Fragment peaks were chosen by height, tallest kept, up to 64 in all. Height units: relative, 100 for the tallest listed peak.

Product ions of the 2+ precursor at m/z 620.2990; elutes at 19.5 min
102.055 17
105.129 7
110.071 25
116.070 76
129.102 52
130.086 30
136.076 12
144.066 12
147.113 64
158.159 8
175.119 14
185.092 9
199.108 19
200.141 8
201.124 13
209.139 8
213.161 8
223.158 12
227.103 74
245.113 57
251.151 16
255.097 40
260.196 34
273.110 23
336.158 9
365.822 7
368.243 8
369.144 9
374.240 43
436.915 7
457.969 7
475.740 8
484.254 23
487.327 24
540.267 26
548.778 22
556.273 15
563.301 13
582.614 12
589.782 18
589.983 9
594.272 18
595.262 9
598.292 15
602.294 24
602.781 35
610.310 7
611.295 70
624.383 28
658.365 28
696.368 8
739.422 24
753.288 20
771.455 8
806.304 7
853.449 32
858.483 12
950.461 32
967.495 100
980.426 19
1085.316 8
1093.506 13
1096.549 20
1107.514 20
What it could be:
* [Acetyl]-TENNDHINLK (confidence 0.99)
Modified residues: acetylation on the N-terminus; Monoisotopic mass: 1238.5891 Da; Precursor mass error: -4.6 ppm; Explained intensity: 67%; Bonds covered: 9 of 9; Protein: Small ubiquitin-related modifier 2 (SUMO2, P61956); Neutral mass: 1238.583 Da; Stretches of unproven order: none
Explained peaks: [(102.055, "E immonium"), (110.071, "H immonium"), (116.070, "a1"), (129.102, "y1-H2O"), (130.086, "y1-NH3"), (144.066, "b1"), (147.113, "y1"), (223.158, "HI-CO internal"), (245.113, "a2"), (251.151, "HI internal"), (255.097, "b2-H2O"), (260.196, "y2"), (273.110, "b2"), (369.144, "b3-H2O"), (374.240, "y3"), (475.740, "y8-NH3^2+"), (484.254, "y8^2+"), (487.327, "y4"), (540.267, "y9-NH3^2+"), (548.778, "y9^2+"), (611.295, "parent-H2O^2+"), (624.383, "y5"), (739.422, "y6"), (753.288, "b6"), (853.449, "y7"), (950.461, "y8-NH3"), (967.495, "y8"), (980.426, "b8"), (1093.506, "b9"), (1096.549, "y9")]

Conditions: The sample originates from Homo sapiens. Protease for the digest: trypsin. Fragmentation method: HCD.